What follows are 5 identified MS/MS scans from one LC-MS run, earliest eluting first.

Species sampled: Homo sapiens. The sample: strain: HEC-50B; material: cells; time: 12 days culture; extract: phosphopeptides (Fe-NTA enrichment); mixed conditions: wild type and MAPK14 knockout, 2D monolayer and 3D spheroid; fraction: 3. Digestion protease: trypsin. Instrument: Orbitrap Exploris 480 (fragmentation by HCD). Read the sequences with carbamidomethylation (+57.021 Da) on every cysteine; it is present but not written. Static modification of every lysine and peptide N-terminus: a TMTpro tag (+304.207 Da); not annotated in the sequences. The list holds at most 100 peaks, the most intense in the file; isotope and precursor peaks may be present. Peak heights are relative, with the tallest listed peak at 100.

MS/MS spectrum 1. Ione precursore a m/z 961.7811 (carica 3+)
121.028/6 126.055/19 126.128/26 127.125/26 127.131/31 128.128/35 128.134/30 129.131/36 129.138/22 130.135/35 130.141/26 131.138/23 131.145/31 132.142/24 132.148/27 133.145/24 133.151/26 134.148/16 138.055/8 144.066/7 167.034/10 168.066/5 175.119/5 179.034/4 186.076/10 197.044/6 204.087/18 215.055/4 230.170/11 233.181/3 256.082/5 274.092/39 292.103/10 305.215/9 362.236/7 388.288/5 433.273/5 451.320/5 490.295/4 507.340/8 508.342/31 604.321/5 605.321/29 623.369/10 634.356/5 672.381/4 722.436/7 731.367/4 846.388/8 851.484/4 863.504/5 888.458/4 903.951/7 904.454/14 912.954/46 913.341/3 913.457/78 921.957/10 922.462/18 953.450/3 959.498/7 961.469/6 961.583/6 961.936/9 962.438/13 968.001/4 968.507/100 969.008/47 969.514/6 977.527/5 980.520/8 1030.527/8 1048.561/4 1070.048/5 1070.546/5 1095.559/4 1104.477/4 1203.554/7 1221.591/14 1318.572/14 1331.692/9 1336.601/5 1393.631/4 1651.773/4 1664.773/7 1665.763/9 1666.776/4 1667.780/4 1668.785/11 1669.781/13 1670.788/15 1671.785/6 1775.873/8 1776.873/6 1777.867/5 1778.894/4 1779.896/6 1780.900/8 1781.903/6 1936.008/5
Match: GQDSTIAASEQQVAAR plus O-linked sugar of composition HexNAc1Hex1NeuAc2 (+947.323 Da), site not determined (prob. 90%)
Measured neutral mass: 2882.321 Da
Matched peaks: 175.119 y1 +R, 672.381 y6, 888.458 y8 +SE, 959.498 y9 +A, 1030.527 y10 +A, 1331.692 y13 +STI, 362.236 b1 +G, 490.295 b2 +Q, 605.321 b3 +D, 977.527 b7, 1048.561 b8 +A, 138.055 oxonium HexNAc fragment, 144.066 oxonium HexNAc fragment, 168.066 oxonium HexNAc-2H2O, 186.076 oxonium HexNAc-H2O, 204.087 oxonium HexNAc, 274.092 oxonium NeuAc-H2O, 292.103 oxonium NeuAc, 968.507 Y0(2+), 1070.048 Y1(2+), 1936.008 Y0, 305.215 cleaved tag, 126.128 tag reporter, 127.125 tag reporter, 127.131 tag reporter, 128.128 tag reporter, 128.134 tag reporter, 129.131 tag reporter, 129.138 tag reporter, 130.135 tag reporter, 130.141 tag reporter, 131.138 tag reporter, 131.145 tag reporter, 132.142 tag reporter, 132.148 tag reporter, 133.145 tag reporter, 133.151 tag reporter, 134.148 tag reporter, 969.008 Y0(2+) 13C, 969.514 Y0(2+) 13C2, 1070.546 Y1(2+) 13C

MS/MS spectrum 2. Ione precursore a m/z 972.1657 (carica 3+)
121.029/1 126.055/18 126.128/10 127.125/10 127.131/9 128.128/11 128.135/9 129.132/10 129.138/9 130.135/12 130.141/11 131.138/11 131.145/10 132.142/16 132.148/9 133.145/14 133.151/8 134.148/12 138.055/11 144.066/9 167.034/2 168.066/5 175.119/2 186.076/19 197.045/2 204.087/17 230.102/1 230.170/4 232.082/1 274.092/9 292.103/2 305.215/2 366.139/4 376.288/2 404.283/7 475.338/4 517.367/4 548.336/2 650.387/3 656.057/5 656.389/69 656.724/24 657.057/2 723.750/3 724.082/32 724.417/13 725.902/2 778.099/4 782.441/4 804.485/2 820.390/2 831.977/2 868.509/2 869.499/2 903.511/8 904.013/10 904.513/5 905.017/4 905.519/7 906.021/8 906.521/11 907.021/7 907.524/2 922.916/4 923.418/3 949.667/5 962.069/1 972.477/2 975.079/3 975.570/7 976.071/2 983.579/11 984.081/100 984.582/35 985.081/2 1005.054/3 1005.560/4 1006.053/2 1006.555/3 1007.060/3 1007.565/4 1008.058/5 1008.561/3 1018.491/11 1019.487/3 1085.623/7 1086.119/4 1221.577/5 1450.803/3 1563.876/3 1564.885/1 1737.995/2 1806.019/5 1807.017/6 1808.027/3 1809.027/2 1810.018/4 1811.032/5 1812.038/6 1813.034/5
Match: VIKPTSSNTAQGR and O-linked sugar of composition HexNAc1Hex1NeuAc2 (+947.323 Da), position not fixed by the fragments (prob. 90%)
Measured neutral mass: 2913.475 Da
Matched peaks: 175.119 y1 +R, 820.390 y8, 1018.491 y10 +PT, 1450.803 y11 +K, 725.902 y11(2+), 1563.876 y12 +I, 782.441 y12(2+), 404.283 b1 +V, 517.367 b2 +I, 949.667 b3 +K, 475.338 b3(2+), 804.485 b10(2+), 868.509 b11(2+) +Q, 376.288 a1, 138.055 oxonium HexNAc fragment, 144.066 oxonium HexNAc fragment, 168.066 oxonium HexNAc-2H2O, 186.076 oxonium HexNAc-H2O, 204.087 oxonium HexNAc, 274.092 oxonium NeuAc-H2O, 292.103 oxonium NeuAc, 366.139 oxonium HexHexNAc, 656.389 Y0(3+), 724.082 Y1(3+), 984.081 Y0(2+), 1085.623 Y1(2+), 305.215 cleaved tag, 126.128 tag reporter, 127.125 tag reporter, 127.131 tag reporter, 128.128 tag reporter, 128.135 tag reporter, 129.132 tag reporter, 129.138 tag reporter, 130.135 tag reporter, 130.141 tag reporter, 131.138 tag reporter, 131.145 tag reporter, 132.142 tag reporter, 132.148 tag reporter, 133.145 tag reporter, 133.151 tag reporter, 134.148 tag reporter, 656.724 Y0(3+) 13C, 657.057 Y0(3+) 13C2, 724.417 Y1(3+) 13C, 984.582 Y0(2+) 13C, 985.081 Y0(2+) 13C2, 1019.487 y10 13C, 1086.119 Y1(2+) 13C, 1564.885 y12 13C

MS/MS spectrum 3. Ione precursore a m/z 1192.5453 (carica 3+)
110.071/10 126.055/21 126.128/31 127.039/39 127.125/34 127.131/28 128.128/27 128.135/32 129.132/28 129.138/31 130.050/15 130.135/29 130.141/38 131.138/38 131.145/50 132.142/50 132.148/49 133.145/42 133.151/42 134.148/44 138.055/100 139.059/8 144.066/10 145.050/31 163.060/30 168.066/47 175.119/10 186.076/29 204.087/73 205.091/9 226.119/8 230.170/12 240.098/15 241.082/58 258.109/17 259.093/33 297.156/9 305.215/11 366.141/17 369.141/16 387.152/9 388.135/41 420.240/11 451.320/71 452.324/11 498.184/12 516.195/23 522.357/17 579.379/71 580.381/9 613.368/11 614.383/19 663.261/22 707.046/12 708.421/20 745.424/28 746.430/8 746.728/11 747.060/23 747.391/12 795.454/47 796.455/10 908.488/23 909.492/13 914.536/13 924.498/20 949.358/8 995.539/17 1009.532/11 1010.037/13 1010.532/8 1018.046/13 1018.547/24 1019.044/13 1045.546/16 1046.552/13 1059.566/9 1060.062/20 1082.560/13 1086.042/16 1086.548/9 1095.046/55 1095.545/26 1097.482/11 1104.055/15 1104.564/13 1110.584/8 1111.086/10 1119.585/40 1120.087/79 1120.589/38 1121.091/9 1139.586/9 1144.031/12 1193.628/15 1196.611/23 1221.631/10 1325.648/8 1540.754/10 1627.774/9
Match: DLN(HexNAc2Hex7)ETIHYMYK (prob. 90%)
PTMs: an N-glycan of composition HexNAc2Hex7 on N3
Matched intensity: 58%
Cleavages seen: 6 of 10
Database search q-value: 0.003
Source protein: Legumain (LGMN, Q99538)
Location: 165-175
Measured neutral mass: 3574.614 Da
Matched peaks: 451.320 y1 +K, 614.383 y2 +Y, 745.424 y3 +M, 908.488 y4 +Y, 1045.546 y5 +H, 420.240 b1 +D, 1110.584 b7-17, 138.055 oxonium HexNAc fragment, 144.066 oxonium HexNAc fragment, 168.066 oxonium HexNAc-2H2O, 186.076 oxonium HexNAc-H2O, 204.087 oxonium HexNAc, 366.141 oxonium HexHexNAc, 746.728 Y1(3+), 1018.046 Y0(2+), 1119.585 Y1(2+), 110.071 immonium H, 305.215 cleaved tag, 126.128 tag reporter, 127.125 tag reporter, 127.131 tag reporter, 128.128 tag reporter, 128.135 tag reporter, 129.132 tag reporter, 129.138 tag reporter, 130.135 tag reporter, 130.141 tag reporter, 131.138 tag reporter, 131.145 tag reporter, 132.142 tag reporter, 132.148 tag reporter, 133.145 tag reporter, 133.151 tag reporter, 134.148 tag reporter, 139.059 oxonium HexNAc fragment 13C, 205.091 oxonium HexNAc 13C, 452.324 y1 13C, 746.430 y3 13C, 747.060 Y1(3+) 13C, 747.391 Y1(3+) 13C2, 909.492 y4 13C, 1018.547 Y0(2+) 13C, 1019.044 Y0(2+) 13C2, 1046.552 y5 13C, 1120.087 Y1(2+) 13C, 1120.589 Y1(2+) 13C2, 1121.091 Y1(2+) 13C3

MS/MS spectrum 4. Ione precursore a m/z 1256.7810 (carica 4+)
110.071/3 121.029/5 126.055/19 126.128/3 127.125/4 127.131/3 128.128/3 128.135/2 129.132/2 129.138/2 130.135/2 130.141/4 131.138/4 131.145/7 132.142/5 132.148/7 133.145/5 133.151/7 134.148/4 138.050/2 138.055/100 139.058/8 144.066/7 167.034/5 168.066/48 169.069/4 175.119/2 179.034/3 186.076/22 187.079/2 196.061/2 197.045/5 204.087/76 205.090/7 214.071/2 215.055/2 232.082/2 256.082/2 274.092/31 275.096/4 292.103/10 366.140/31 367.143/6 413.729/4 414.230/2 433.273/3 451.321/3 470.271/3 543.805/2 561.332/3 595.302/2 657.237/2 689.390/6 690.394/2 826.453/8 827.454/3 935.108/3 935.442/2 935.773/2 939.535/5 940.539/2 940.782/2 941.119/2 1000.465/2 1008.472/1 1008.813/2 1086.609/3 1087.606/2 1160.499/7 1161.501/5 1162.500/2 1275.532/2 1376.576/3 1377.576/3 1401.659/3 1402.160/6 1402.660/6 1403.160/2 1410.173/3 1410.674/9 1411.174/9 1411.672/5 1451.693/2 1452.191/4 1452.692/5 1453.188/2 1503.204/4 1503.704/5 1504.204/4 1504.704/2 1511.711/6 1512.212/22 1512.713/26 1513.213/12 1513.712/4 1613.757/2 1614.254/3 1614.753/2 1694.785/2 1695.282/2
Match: QQQHLFGSNVTDCSGNFCLFR and an N-glycan of composition HexNAc4Hex5NeuAc2 (+2204.772 Da), position not fixed by the fragments (prob. 90%)
Measured neutral mass: 5023.095 Da
Matched peaks: 175.119 y1 +R, 595.302 y4 +CLF, 1000.465 y8, 1160.499 y9 +C, 1275.532 y10 +D, 1376.576 y11 +T, 433.273 b1 +Q, 561.332 b2 +Q, 689.390 b3 +Q, 826.453 b4 +H, 413.729 b4(2+), 939.535 b5 +L, 470.271 b5(2+), 1086.609 b6 +F, 543.805 b6(2+), 138.055 oxonium HexNAc fragment, 144.066 oxonium HexNAc fragment, 168.066 oxonium HexNAc-2H2O, 186.076 oxonium HexNAc-H2O, 204.087 oxonium HexNAc, 274.092 oxonium NeuAc-H2O, 292.103 oxonium NeuAc, 366.140 oxonium HexHexNAc, 657.237 oxonium HexHexNAcNeuAc, 1410.173 Y0(2+), 1511.711 Y1(2+), 110.071 immonium H, 126.128 tag reporter, 127.125 tag reporter, 127.131 tag reporter, 128.128 tag reporter, 128.135 tag reporter, 129.132 tag reporter, 129.138 tag reporter, 130.135 tag reporter, 130.141 tag reporter, 131.138 tag reporter, 131.145 tag reporter, 132.142 tag reporter, 132.148 tag reporter, 133.145 tag reporter, 133.151 tag reporter, 134.148 tag reporter, 139.058 oxonium HexNAc fragment 13C, 169.069 oxonium HexNAc-2H2O 13C, 187.079 oxonium HexNAc-H2O 13C, 205.090 oxonium HexNAc 13C, 275.096 oxonium NeuAc-H2O 13C, 367.143 oxonium HexHexNAc 13C, 414.230 b4(2+) 13C, 690.394 b3 13C, 827.454 b4 13C, 940.539 b5 13C, 1087.606 b6 13C, 1161.501 y9 13C, 1162.500 y9 13C2, 1377.576 y11 13C, 1410.674 Y0(2+) 13C, 1411.174 Y0(2+) 13C2, 1411.672 Y0(2+) 13C3, 1512.212 Y1(2+) 13C, 1512.713 Y1(2+) 13C2, 1513.213 Y1(2+) 13C3

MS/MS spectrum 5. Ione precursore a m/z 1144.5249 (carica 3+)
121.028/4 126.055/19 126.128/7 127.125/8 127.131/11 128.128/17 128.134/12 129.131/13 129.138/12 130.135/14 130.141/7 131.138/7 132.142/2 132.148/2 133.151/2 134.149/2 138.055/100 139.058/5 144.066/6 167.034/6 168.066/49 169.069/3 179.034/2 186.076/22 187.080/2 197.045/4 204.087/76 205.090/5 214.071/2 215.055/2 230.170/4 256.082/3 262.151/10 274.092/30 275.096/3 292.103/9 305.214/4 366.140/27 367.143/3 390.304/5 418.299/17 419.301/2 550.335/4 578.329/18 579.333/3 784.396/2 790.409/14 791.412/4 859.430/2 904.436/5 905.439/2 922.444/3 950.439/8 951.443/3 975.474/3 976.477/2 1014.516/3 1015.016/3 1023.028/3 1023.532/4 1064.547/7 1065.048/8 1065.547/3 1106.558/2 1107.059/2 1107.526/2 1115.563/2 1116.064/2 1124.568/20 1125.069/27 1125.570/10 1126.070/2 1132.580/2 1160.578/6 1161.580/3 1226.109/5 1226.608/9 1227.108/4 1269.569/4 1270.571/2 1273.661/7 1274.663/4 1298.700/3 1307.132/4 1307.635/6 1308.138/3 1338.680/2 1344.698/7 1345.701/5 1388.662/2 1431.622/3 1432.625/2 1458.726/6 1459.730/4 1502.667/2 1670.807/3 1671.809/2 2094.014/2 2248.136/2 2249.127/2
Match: LCPDCPLLAPLN(HexNAc3Hex3NeuAc1)DSR (prob. 90%)
PTMs: an N-glycan of composition HexNAc3Hex3NeuAc1 on N12
Matched intensity: 84%
Cleavages seen: 8 of 14
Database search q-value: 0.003
Source protein: Alpha-2-HS-glycoprotein (AHSG, P12763)
Location: 145-159
Measured neutral mass: 3430.553 Da
Matched peaks: 262.151 y2 +SR, 418.299 b1 +L, 578.329 b2 +C, 790.409 b4 +PD, 950.439 b5 +C, 1160.578 b7 +PL, 1273.661 b8 +L, 1344.698 b9 +A, 390.304 a1, 550.335 a2, 922.444 a5, 1132.580 a7, 138.055 oxonium HexNAc fragment, 144.066 oxonium HexNAc fragment, 168.066 oxonium HexNAc-2H2O, 186.076 oxonium HexNAc-H2O, 204.087 oxonium HexNAc, 274.092 oxonium NeuAc-H2O, 292.103 oxonium NeuAc, 366.140 oxonium HexHexNAc, 1023.028 Y0(2+), 1124.568 Y1(2+), 1226.109 Y2(2+), 1307.132 Y3(2+), 2248.136 Y1, 305.214 cleaved tag, 126.128 tag reporter, 127.125 tag reporter, 127.131 tag reporter, 128.128 tag reporter, 128.134 tag reporter, 129.131 tag reporter, 129.138 tag reporter, 130.135 tag reporter, 130.141 tag reporter, 131.138 tag reporter, 132.142 tag reporter, 132.148 tag reporter, 133.151 tag reporter, 134.149 tag reporter, 139.058 oxonium HexNAc fragment 13C, 169.069 oxonium HexNAc-2H2O 13C, 187.080 oxonium HexNAc-H2O 13C, 205.090 oxonium HexNAc 13C, 275.096 oxonium NeuAc-H2O 13C, 367.143 oxonium HexHexNAc 13C, 419.301 b1 13C, 579.333 b2 13C, 791.412 b4 13C, 951.443 b5 13C, 1023.532 Y0(2+) 13C, 1125.069 Y1(2+) 13C, 1125.570 Y1(2+) 13C2, 1126.070 Y1(2+) 13C3, 1161.580 b7 13C, 1226.608 Y2(2+) 13C, 1227.108 Y2(2+) 13C2, 1274.663 b8 13C, 1307.635 Y3(2+) 13C, 1308.138 Y3(2+) 13C2, 1345.701 b9 13C, 2249.127 Y1 13C